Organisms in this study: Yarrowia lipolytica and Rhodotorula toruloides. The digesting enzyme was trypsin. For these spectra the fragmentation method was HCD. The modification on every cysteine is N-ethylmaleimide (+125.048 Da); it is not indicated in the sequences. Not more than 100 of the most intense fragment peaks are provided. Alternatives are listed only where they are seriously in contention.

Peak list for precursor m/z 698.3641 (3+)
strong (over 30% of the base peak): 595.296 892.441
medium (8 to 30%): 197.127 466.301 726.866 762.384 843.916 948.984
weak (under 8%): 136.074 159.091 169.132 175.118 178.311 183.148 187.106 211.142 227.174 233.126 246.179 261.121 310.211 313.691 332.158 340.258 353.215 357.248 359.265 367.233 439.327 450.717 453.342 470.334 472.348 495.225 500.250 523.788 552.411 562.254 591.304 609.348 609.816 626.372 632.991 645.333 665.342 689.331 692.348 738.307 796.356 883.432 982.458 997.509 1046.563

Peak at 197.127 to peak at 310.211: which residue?
Observed 113.084, residue mass 113.084, matched to leucine or isoleucine (L/I).

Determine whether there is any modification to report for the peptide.
No reportable modification.

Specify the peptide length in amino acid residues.
Number of residues: 19.

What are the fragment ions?
892.44 → y16²⁺
595.30 → y16³⁺
948.98 → y17²⁺
197.13 → b2
762.38 → y14²⁺
843.92 → y15²⁺
726.87 → y13²⁺
997.51 → y18²⁺
523.79 → y9²⁺
169.13 → a2
183.15 → PL-CO internal
310.21 → b3
665.34 → y18³⁺
632.99 → y17³⁺
211.14 → PL internal
1046.56 → y9
645.33 → y12²⁺
626.37 → y5
233.13 → PY-CO internal
609.82 → y11²⁺
883.43 → y16-H2O²⁺
261.12 → PY internal
332.16 → PYA internal
136.07 → Imm-Y
313.69 → y5²⁺
175.12 → y1
609.35 → y5-NH3
495.23 → PYAY internal

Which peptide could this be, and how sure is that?
VPLPYAYAGDGTYVPPTRR, 0.99